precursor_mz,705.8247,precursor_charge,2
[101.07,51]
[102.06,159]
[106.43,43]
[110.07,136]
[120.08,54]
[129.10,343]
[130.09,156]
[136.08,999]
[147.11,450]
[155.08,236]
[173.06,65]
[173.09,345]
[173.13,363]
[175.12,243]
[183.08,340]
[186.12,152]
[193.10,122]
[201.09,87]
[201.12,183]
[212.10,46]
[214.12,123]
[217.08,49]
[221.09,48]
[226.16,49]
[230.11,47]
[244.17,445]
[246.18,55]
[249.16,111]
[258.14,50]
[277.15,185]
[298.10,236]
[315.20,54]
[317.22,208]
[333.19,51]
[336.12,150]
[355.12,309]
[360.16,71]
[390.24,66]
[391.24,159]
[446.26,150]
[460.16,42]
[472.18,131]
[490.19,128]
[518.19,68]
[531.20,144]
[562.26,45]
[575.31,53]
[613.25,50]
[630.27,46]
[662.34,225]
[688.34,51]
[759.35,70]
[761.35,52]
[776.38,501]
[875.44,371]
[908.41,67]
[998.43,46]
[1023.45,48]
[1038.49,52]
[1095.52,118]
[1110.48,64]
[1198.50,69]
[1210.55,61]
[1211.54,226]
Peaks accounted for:
* 147.11 = y1
* 246.18 = y2
* 317.22 = y3
* 446.26 = y4
* 575.31 = y5
* 662.34 = y6
* 776.38 = y7
* 875.44 = y8
* 1038.49 = y9
* 1095.52 = y10
* 1210.55 = y11
* 201.09 = b2
* 129.10 = y1-H2O
* 130.09 = y1-NH3
* 759.35 = y7-NH3
* 183.08 = b2-H2O
* 298.10 = b3-H2O
* 355.12 = b4-H2O
* 518.19 = b5-H2O
* 102.06 = a1
* 173.09 = a2
* 173.06 = int DG
* 186.12 = int VN-CO
* 193.10 = int GY-CO
* 214.12 = int VN
* 217.08 = int SE
* 221.09 = int GY
* 336.12 = int DGY
* 460.16 = int NSEE
* 136.08 = Y immonium
Top candidate: EADGYVNSEEAVK
Certainty: 99%
Competing matches: none in contention
Elemental formula: C59H91N15O25; Calculated monoisotopic mass: 1409.6311 Da; Precursor error: +2.7 ppm; Matched intensity: 62%; Bond coverage: 11 of 12; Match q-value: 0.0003; Observed mass: 1409.635 Da; Order taken from the database: E1-A2

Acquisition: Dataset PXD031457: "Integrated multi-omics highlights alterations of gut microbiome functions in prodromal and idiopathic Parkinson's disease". Multi-omics study (metagenomics, metatranscriptomics, metabolomics and metaproteomics) of fecal microbiomes from people with Parkinson's disease, people with idiopathic REM sleep behaviour disorder (a prodrome of Parkinson's disease) and healthy controls. These runs are label-free metaproteomics of stool samples, aimed at functional differences of the gut microbiome between the groups. Sample details: organism: human gut metagenome; material: feces. Protease used: trypsin. Mass spectrometer: Q Exactive HF.